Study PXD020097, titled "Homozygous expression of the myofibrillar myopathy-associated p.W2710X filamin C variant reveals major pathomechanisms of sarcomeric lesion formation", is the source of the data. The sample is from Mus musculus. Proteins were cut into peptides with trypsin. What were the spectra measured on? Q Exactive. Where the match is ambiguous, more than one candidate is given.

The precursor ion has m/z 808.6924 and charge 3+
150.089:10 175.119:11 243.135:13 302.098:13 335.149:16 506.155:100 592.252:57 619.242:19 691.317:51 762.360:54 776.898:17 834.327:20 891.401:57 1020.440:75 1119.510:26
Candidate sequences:
1. [Carbamidomethyl]-M[Oxidation]DADLSQLQTEVEEAVQEC[Carbamidomethyl]R (moderate, 70%)
Observed mass: 2423.055 Da
Peak labels:
150.089 10 ?
175.119 11 y_1
243.135 13 ?
302.098 13 internal DAD
335.149 16 y_2
506.155 100 b_4
592.252 57 y_4
619.242 19 b_5
691.317 51 y_5
762.360 54 y_6
776.898 17 ?
834.327 20 b_7
891.401 57 y_7
1020.440 75 y_8
1119.510 26 y_9